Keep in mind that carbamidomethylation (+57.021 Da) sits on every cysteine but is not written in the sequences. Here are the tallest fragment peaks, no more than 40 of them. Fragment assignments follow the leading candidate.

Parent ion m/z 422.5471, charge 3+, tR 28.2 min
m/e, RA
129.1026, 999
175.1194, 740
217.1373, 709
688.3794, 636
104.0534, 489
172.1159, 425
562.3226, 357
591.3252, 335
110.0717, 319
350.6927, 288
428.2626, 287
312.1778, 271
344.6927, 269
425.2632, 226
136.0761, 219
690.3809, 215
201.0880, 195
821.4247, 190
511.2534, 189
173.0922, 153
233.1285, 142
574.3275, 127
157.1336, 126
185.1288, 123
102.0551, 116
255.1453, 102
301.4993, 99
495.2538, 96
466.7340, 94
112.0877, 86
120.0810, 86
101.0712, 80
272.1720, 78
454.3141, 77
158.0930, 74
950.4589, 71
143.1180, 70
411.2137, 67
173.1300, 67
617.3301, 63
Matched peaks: 175.1194 -> y1, 312.1778 -> y2, 425.2632 -> y3, 562.3226 -> y4, 690.3809 -> y5, 821.4247 -> y6, 411.2137 -> y6++, 950.4589 -> y7, 511.2534 -> y8++, 158.0930 -> y1-NH3, 466.7340 -> y7-H2O++, 217.1373 -> a2, 157.1336 -> internal LA-CO, 173.0922 -> internal AE-CO, 185.1288 -> internal LA, 201.0880 -> internal AE, 101.0712 -> imm(Q), 102.0551 -> imm(E), 104.0534 -> imm(M), 110.0717 -> imm(H), 112.0877 -> imm(R-NH3)
Likeliest peptide: MLAEMQHLHR [99%]
Monoisotopic mass: 1264.6169 Da
Error: +2.0 ppm
Explained intensity: 52%
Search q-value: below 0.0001
Neutral mass: 1264.619 Da
Order not shown by the fragments: M1-L2

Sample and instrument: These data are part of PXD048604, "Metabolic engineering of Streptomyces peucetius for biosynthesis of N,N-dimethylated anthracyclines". The sample was sourced from Streptomyces peucetius subsp. caesius. Digestion was done with trypsin. Measured on Q Exactive HF (HCD).